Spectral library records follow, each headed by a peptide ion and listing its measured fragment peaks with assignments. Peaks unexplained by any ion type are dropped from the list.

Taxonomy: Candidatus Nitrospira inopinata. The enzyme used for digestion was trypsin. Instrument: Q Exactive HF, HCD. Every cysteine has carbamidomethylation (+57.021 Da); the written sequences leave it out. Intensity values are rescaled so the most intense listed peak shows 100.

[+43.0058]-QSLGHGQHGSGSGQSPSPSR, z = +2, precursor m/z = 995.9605
mz 172.072 abund 6 (b1);
mz 175.119 abund 9 (y1);
mz 195.088 abund 6 (int GH);
mz 241.093 abund 10 (b2-H2O);
mz 259.104 abund 10 (b2);
mz 342.179 abund 5 (y3-NH3);
mz 354.178 abund 4 (b3-H2O);
mz 359.205 abund 11 (y3);
mz 538.275 abund 7 (a5);
mz 543.290 abund 26 (y5);
mz 549.243 abund 7 (b5-NH3);
mz 566.271 abund 12 (b5);
mz 623.292 abund 7 (b6);
mz 630.322 abund 15 (y6);
mz 713.329 abund 11 (y15^2+);
mz 734.326 abund 4 (b7-NH3);
mz 751.349 abund 16 (b7);
mz 773.352 abund 4 (b16^2+);
mz 781.857 abund 40 (y16^2+);
mz 801.861 abund 4 (y17-NH3^2+);
mz 810.367 abund 40 (y17^2+);
mz 815.405 abund 11 (y8);
mz 866.912 abund 19 (y18^2+);
mz 888.410 abund 10 (b8);
mz 901.421 abund 7 (y19-H2O^2+);
mz 901.922 abund 10 (y19-NH3^2+);
mz 910.425 abund 38 (y19^2+);
mz 959.453 abund 18 (y10);
mz 986.952 abund 30 (prec-H2O^2+);
mz 987.448 abund 100 (prec-NH3^2+);
mz 1046.490 abund 17 (y11);
mz 1103.510 abund 54 (y12);
mz 1240.569 abund 54 (y13);
mz 1351.610 abund 5 (y14-NH3);
mz 1368.626 abund 11 (y14);
mz 1408.627 abund 4 (y15-NH3);
mz 1425.649 abund 50 (y15);
mz 1562.700 abund 9 (y16);
mz 1619.722 abund 14 (y17)
Match confidence: strong, 85%

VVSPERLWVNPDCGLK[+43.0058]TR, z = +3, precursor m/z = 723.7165
mz 159.092 abund 17 (imm W);
mz 171.150 abund 100 (a2);
mz 175.119 abund 29 (y1);
mz 187.108 abund 13 (int VS);
mz 199.145 abund 45 (b2);
mz 213.087 abund 12 (int PD);
mz 276.167 abund 10 (y2);
mz 286.177 abund 9 (b3);
mz 447.268 abund 9 (y3);
mz 495.246 abund 26 (y8^2+);
mz 617.375 abund 19 (y5);
mz 760.375 abund 9 (y6-NH3);
mz 777.405 abund 42 (y6);
mz 781.455 abund 10 (b7);
mz 874.429 abund 7 (y7-H2O);
mz 892.431 abund 11 (y7);
mz 933.971 abund 15 (y15-NH3^2+);
mz 942.481 abund 28 (y15^2+);
mz 967.540 abund 21 (b8);
mz 977.486 abund 38 (y16-NH3^2+);
mz 985.998 abund 71 (y16^2+);
mz 989.479 abund 31 (y8);
mz 1038.612 abund 10 (a9);
mz 1066.605 abund 15 (b9);
mz 1103.521 abund 8 (y9);
mz 1180.649 abund 28 (b10)
Match confidence: strong, 90%

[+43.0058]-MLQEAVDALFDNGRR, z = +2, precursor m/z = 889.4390
mz 147.059 abund 4 (a1);
mz 175.054 abund 18 (b1);
mz 175.119 abund 26 (y1);
mz 242.151 abund 8 (int LQ);
mz 258.109 abund 7 (int QE);
mz 288.138 abund 14 (b2);
mz 329.146 abund 6 (int QEA);
mz 371.194 abund 7 (int LQE);
mz 399.169 abund 4 (b3-NH3);
mz 416.197 abund 7 (b3);
mz 442.230 abund 5 (int LQEA);
mz 474.756 abund 89 (y8^2+);
mz 485.263 abund 8 (y4-NH3);
mz 502.286 abund 42 (y4);
mz 528.213 abund 6 (b4-NH3);
mz 532.268 abund 4 (y9^2+);
mz 545.240 abund 14 (b4);
mz 599.250 abund 6 (b5-NH3);
mz 600.286 abund 4 (y5-NH3);
mz 616.278 abund 14 (b5);
mz 715.345 abund 4 (b6);
mz 745.869 abund 4 (y13^2+);
mz 802.415 abund 7 (y14^2+);
mz 860.439 abund 5 (y7-NH3);
mz 880.430 abund 7 (prec-H2O^2+);
mz 880.925 abund 100 (prec-NH3^2+);
mz 931.477 abund 6 (y8-NH3);
mz 948.502 abund 16 (y8);
mz 1046.505 abund 14 (y9-NH3);
mz 1063.528 abund 5 (y9);
mz 1145.571 abund 8 (y10-NH3);
mz 1216.611 abund 9 (y11-NH3);
mz 1345.649 abund 7 (y12-NH3)
Match confidence: strong, 90%